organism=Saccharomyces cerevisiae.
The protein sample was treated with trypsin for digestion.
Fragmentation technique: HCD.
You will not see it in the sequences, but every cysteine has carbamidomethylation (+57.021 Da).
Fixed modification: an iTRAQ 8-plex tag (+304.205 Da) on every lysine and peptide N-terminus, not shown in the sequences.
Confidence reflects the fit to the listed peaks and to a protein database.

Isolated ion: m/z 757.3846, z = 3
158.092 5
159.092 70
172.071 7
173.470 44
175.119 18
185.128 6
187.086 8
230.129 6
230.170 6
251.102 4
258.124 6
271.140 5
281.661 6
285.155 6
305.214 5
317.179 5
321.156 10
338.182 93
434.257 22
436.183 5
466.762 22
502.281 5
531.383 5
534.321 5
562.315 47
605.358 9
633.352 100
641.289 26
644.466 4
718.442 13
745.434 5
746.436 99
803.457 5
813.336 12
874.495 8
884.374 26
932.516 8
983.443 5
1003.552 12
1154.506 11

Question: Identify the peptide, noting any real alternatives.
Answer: EQAIWALGNVAGDSTDYR - confident

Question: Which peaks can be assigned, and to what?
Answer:
158.09 → y1-NH3
159.09 → imm W
172.07 → internal GN
175.12 → y1
185.13 → internal AI
230.13 → internal WA-CO
258.12 → internal WA
271.14 → internal GNV
285.16 → internal LGN
305.21 → intact tag
338.18 → y2
434.26 → b1
436.18 → y3-NH3
534.32 → a2
562.32 → b2
605.36 → a3
633.35 → b3
641.29 → y5
718.44 → a4
746.44 → b4
813.34 → y7
884.37 → y8
932.52 → b5
983.44 → y9
1003.55 → b6
1154.51 → y11

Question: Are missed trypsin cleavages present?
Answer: No site was missed.

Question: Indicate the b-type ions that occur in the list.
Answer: b1, b2, b3, b4, b5 and b6.

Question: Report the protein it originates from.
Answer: Importin subunit alpha (SRP1, Q02821), residues 191 to 208.

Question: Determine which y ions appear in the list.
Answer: y1, y2, y5, y7, y8, y9 and y11.